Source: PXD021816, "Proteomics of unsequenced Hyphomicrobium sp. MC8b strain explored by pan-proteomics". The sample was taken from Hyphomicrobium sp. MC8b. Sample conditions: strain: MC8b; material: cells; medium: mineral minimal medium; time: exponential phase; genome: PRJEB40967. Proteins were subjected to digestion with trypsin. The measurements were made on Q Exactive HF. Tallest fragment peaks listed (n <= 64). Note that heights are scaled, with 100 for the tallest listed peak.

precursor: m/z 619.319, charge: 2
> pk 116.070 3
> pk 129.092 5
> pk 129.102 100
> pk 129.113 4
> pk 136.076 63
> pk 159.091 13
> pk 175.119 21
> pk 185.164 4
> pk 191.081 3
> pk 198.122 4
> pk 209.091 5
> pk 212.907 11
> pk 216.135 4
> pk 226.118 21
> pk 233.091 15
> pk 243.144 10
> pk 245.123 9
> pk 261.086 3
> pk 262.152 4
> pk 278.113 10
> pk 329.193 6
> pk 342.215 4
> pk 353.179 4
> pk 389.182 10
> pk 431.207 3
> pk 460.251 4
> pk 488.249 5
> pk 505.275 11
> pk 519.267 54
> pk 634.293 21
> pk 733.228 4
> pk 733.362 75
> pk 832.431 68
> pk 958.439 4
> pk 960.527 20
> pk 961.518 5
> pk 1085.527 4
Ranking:
  YNKVVDAWSR	0.99
Modifications: none; Calculated monoisotopic mass: 1236.6251 Da; Bonds covered: 7 of 9; Stretches of unproven order: Y1-N2, A7-W8
Peak annotations: 129.113 (immonium R); 136.076 (immonium Y); 159.091 (immonium W); 175.119 (y(1)); 243.144 (internal NK); 245.123 (y(2)-NH3); 261.086 (b(2)-NH3); 262.152 (y(2)); 278.113 (b(2)); 342.215 (internal NKV); 389.182 (b(3)-NH3); 431.207 (y(3)-NH3); 488.249 (b(4)-NH3); 505.275 (b(4)); 519.267 (y(4)); 634.293 (y(5)); 733.362 (y(6)); 832.431 (y(7)); 960.527 (y(8))